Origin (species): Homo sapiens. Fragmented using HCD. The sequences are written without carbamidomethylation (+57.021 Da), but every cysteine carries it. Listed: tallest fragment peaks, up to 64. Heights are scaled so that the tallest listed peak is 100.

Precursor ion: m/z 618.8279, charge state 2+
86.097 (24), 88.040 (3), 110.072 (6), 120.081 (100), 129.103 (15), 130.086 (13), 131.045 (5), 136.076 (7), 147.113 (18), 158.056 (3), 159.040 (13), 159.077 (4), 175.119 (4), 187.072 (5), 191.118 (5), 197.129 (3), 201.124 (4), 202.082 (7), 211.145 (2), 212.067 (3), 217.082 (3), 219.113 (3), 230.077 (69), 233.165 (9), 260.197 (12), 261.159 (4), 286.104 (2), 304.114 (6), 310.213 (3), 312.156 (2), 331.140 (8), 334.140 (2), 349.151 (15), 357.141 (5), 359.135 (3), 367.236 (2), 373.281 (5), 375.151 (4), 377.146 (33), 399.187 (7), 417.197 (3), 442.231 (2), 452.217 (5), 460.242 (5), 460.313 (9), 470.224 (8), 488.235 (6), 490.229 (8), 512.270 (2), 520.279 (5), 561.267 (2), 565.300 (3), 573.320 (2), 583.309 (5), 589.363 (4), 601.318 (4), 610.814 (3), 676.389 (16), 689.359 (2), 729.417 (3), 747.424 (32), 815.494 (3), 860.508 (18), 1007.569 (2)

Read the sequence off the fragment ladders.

Neutral precursor mass: 1235.641 Da, from m/z 618.8279 at charge 2+.

Series: y; read from: C-terminus; start: water plus a proton (19.018):
y1 147.113: +128.095 = K
y2 260.197: +113.084 = L/I
y3 373.281: +113.084 = L/I
y4 460.313: +87.032 = S
y6 676.389: +216.076 = a gap consistent with D + T, or E + S
y7 747.424: +71.035 = A
y8 860.508: +113.084 = L/I
y9 1007.569: +147.061 = F
Beyond the last y ion, up to the whole peptide (MH+): 229.08 = a gap consistent with D + N

Reading from the N-terminal end, the b series starts at a proton (1.007):
b1 159.040: +158.033 = D with the terminal +43.01
b2 230.077: +71.037 = A
b3 377.146: +147.069 = F
b4 490.229: +113.083 = L/I
b5 561.267: +71.038 = A

Partial sequence: (+43.01)-DAFLA<216.076>SLLK. Each L may be isoleucine.

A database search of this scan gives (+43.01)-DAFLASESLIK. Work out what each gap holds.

216.076 = SE (calculated 216.075)
The whole peptide comes to 1235.640 Da, against 1235.641 measured.

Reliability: firm, 99%
Explained peaks: 86.10 = Imm-L/I | 88.04 = Imm-D | 120.08 = Imm-F | 129.10 = y1-H2O | 130.09 = y1-NH3 | 131.05 = a1 | 147.11 = y1 | 159.04 = b1 | 159.08 = AS internal | 191.12 = AF-CO internal | 201.12 = SL internal | 202.08 = a2 | 212.07 = b2-H2O | 217.08 = SE internal | 219.11 = AF internal | 230.08 = b2 | 233.17 = FL-CO internal | 260.20 = y2 | 261.16 = FL internal | 286.10 = SES-H2O internal | 304.11 = SES internal | 349.15 = a3 | 359.14 = b3-H2O | 373.28 = y3 | 375.15 = ASES internal | 377.15 = b3 | 417.20 = SESL internal | 460.31 = y4 | 490.23 = b4 | 561.27 = b5 | 676.39 = y6 | 729.42 = y7-H2O | 747.42 = y7 | 860.51 = y8 | 1007.57 = y9